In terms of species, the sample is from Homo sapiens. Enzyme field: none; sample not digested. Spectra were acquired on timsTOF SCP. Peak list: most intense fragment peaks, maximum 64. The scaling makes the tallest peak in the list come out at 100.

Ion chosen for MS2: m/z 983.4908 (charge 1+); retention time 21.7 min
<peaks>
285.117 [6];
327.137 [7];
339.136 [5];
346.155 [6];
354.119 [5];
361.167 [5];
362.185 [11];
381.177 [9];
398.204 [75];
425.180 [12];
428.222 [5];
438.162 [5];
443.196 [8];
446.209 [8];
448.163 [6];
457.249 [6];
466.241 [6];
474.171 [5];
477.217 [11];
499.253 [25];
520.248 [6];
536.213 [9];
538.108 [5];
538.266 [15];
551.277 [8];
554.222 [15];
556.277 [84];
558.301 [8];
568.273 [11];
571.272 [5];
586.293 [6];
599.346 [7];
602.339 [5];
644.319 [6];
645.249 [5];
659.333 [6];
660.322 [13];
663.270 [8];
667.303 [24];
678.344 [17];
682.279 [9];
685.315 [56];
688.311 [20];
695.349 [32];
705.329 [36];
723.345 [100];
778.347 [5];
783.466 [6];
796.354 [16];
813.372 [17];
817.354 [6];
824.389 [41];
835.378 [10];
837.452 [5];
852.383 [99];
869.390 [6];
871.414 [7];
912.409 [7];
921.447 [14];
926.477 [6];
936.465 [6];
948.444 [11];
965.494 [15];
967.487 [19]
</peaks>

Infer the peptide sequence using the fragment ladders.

Precursor at m/z 983.4908 and 1+, hence neutral mass 982.484 Da.

With water plus a proton (19.018) as the starting point, the y ladder from the C-terminus reads:
y ion 398.204: +379.186 = a gap of unknown composition
y ion 499.253: +101.049 = T
y ion 556.277: +57.024 = G
y ion 685.315: +129.038 = E
y ion 813.372: +128.057 = Q
Last y -> MH+ (whole peptide): 170.12 = perhaps A + V, or G + L/I (order unknown)

Reading the b ions from the N-terminus, with a proton (1.007) as the start:
b ion 428.222: +427.215 = a gap of unknown composition
b ion 586.293: +158.071 = perhaps A + S, or G + T (order unknown)
b ion 723.345: +137.052 = H
b ion 852.383: +129.038 = E
Last b -> MH+ - H2O (whole peptide): 113.10 = L/I

So far the sequence reads {170.12}QEGTHEL, with masses in place of the unread parts. L is written for L/I.

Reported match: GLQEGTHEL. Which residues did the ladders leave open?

170.12 Da is GL, whose residues add up to 170.106.
The peptide's calculated mass is 982.472 Da.

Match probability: 99%
Ion assignments:
y3	398.20
internal EGTH	425.18
b4	428.22
y4	499.25
y5-H2O	538.27
y5	556.28
b6-H2O	568.27
b6	586.29
y6-H2O	667.30
y6	685.32
a7	695.35
b7-H2O	705.33
b7	723.35
y7-NH3	796.35
y7	813.37
a8	824.39
b8-NH3	835.38
b8	852.38
y8	926.48
prec-H2O	965.49